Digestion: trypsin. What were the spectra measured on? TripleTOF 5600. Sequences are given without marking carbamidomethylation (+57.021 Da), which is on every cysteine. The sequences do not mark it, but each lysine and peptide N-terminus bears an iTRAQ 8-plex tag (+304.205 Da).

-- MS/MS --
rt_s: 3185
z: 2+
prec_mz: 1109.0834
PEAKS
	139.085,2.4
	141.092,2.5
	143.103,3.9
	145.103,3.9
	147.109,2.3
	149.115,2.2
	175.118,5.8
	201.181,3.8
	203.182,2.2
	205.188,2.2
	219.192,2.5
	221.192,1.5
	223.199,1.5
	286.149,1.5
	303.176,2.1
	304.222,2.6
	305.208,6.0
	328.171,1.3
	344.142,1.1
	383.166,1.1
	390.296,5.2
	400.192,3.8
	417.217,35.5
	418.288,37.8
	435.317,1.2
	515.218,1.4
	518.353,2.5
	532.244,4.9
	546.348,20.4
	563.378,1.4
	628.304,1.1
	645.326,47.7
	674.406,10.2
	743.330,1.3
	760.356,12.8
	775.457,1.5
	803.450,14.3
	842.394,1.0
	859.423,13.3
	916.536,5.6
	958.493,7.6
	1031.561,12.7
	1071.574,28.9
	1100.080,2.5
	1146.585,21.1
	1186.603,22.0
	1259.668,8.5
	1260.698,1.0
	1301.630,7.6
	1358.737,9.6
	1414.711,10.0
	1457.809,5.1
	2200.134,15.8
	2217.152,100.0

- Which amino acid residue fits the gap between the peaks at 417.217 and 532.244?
  Gap: 115.027 | Match: aspartate (D) | Residue mass: 115.027

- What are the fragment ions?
  175.12 → y1
286.15 → y2-NH3
303.18 → y2
344.14 → int(LDD)
390.30 → a1
400.19 → y3-NH3
417.22 → y3
418.29 → b1
515.22 → y4-NH3
518.35 → a2
532.24 → y4
546.35 → b2
628.30 → y5-NH3
645.33 → y5
674.41 → b3
743.33 → y6-NH3
760.36 → y6
775.46 → a4
803.45 → b4
842.39 → y7-NH3
859.42 → y7
916.54 → b5
958.49 → y8
1031.56 → b6
1071.57 → y9
1100.08 → p-H2O 2+
1146.59 → b7
1186.60 → y10
1259.67 → b8
1301.63 → y11
1358.74 → b9
1414.71 → y12
1457.81 → b10
2217.15 → p

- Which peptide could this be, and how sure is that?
  1. LQQELDDLVVDLDNQR, 99%

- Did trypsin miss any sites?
  None were missed.

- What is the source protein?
  Myosin heavy chain 11 (MYH11, A0ABI7XLU1), residues 1432 to 1447.

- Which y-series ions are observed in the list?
  y1, y2, y3, y4, y5, y6, y7, y8, y9, y10, y11 and y12.